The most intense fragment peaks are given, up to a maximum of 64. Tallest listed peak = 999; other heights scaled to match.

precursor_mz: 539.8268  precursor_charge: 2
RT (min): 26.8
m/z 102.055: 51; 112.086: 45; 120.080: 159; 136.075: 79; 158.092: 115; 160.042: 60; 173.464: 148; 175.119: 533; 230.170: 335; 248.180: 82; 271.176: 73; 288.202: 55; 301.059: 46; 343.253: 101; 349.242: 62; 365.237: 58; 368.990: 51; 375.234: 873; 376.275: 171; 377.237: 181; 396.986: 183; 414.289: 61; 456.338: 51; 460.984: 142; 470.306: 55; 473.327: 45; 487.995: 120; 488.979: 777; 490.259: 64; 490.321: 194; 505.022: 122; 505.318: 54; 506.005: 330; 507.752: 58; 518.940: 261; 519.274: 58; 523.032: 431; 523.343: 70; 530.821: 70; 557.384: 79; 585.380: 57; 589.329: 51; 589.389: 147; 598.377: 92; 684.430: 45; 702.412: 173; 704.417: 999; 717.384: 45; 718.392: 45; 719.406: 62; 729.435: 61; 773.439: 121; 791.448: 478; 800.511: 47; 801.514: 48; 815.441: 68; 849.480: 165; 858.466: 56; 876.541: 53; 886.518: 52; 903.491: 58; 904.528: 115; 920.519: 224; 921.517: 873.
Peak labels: [(112.086, "imm R-17"), (120.080, "imm F"), (158.092, "y1-17"), (175.119, "y1"), (230.170, "whole tag"), (271.176, "y2-17"), (288.202, "y2"), (349.242, "a1"), (375.234, "y3"), (377.237, "b1"), (490.259, "y4"), (490.321, "b2"), (530.821, "prec-18(2+)"), (589.329, "y5"), (589.389, "b3"), (702.412, "y6"), (704.417, "b4"), (773.439, "b5-18"), (791.448, "b5"), (876.541, "a6"), (886.518, "b6-18"), (904.528, "b6")]
Best candidate: [+229.1629]-FLVDSLR - very high
Modifications: a TMT 6/10/11-plex tag on the N-terminus
Calculated monoisotopic mass: 1077.6385 Da
Share of listed intensity explained: 47%
Cleavages seen: 6 of 6
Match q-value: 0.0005
Protein's organism: Chaetomium thermophilum
Observed mass: 1077.639 Da

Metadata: This sample is of Thermochaetoides thermophila origin. Sample details: strain: CGMCC 3.17990; material: mycelium; medium: CCM medium; time: 3 days growth; temperature: 30, 50 and 55 °C mixed in one TMT set; fraction: 3. Proteolysis: trypsin. Data were collected with HCD fragmentation on Q Exactive Plus.